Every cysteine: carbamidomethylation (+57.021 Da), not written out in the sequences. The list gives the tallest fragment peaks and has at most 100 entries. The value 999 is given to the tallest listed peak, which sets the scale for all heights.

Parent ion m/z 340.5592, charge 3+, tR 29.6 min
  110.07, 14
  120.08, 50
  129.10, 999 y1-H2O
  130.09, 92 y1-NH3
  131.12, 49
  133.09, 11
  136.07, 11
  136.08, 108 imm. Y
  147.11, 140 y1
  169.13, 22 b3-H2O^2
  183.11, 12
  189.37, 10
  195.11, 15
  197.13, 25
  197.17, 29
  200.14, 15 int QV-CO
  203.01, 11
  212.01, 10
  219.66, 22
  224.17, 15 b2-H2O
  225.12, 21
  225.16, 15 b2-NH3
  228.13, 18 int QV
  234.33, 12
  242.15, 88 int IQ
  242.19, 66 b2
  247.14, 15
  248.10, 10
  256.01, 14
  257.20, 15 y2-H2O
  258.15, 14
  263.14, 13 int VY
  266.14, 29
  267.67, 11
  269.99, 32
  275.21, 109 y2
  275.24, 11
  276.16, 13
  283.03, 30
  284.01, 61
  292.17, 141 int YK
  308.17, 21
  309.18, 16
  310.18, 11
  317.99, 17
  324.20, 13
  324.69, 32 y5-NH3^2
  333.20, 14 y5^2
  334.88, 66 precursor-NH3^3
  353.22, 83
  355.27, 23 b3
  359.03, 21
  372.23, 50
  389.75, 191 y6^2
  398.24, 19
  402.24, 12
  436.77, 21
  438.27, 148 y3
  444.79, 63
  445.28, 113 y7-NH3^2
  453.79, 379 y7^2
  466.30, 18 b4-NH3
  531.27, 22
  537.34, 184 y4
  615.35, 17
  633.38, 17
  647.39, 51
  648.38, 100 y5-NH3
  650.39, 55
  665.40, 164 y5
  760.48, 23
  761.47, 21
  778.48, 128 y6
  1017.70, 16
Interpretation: LKIQVYKK (confidence 0.99)
Elemental formula: C49H86N12O11 | Precursor mass error: +1.8 ppm | Protein's organism: Homo sapiens | Measured neutral mass: 1018.656 Da | Residues the ladder does not order: none

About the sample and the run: Organism(s): Homo sapiens. For digestion, trypsin was used. Fragmentation by HCD.